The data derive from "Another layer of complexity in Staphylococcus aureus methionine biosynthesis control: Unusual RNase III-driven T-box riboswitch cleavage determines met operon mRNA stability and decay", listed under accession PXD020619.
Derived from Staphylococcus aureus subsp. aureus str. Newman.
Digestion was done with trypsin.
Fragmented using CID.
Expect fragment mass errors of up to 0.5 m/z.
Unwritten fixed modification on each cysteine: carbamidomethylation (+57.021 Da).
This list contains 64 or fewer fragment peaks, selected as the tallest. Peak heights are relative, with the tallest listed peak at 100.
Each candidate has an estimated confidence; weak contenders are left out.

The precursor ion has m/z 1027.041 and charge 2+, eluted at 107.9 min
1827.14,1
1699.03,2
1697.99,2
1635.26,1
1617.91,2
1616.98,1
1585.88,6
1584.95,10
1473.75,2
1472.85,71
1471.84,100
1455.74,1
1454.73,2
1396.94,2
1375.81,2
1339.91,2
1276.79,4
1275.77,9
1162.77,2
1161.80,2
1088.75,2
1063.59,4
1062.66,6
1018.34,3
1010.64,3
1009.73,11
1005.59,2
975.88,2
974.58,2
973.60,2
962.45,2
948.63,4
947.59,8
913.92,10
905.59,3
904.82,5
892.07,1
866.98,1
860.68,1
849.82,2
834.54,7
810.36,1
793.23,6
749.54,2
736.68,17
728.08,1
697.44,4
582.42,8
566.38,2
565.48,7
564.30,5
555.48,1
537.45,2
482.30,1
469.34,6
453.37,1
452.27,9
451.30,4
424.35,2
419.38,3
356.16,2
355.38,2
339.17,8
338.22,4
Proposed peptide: QVQIIPVNVDLHYDYAR[Label:13C(6)15N(4)]
Conf.: secure
PTMs: a heavy SILAC label on R17; Chemical formula: C87[13C]6H143N21[15N]4O27; Calculated mass: 2052.0668 Da; Source protein: Threonine--tRNA ligase (thrS, A6QHL6); Position in protein: 547-563; Order not fixed by the main ion series: Q1-V2, P6-V7, N8-V9, Y13-D14, Y15-R17
Peak assignments: b3-H2O at 338.22, b3-NH3 at 339.17, b3 at 356.16, y3 at 419.38, b4-H2O at 451.30, b4-NH3 at 452.27, b4-NH3 M+1 at 453.37, b4 at 469.34, b5-NH3 at 565.48, b5-NH3 M+1 at 566.38, b5 at 582.42, y5 at 697.44, y12++ at 736.68, y13++ at 793.23, y6 at 834.54, y15++ at 913.92, y7 at 947.59, y7 M+1 at 948.63, precursor-H2O++ at 1018.34, y8 at 1062.66, y8 M+1 at 1063.59, b10-H2O at 1088.75, y10 at 1275.77, y10 M+1 at 1276.79, y12 at 1471.84, y12 M+1 at 1472.85, y13 at 1584.95, y13 M+1 at 1585.88, b14-H2O at 1616.98, b14-NH3 at 1617.91, y14 at 1697.99, y14 M+1 at 1699.03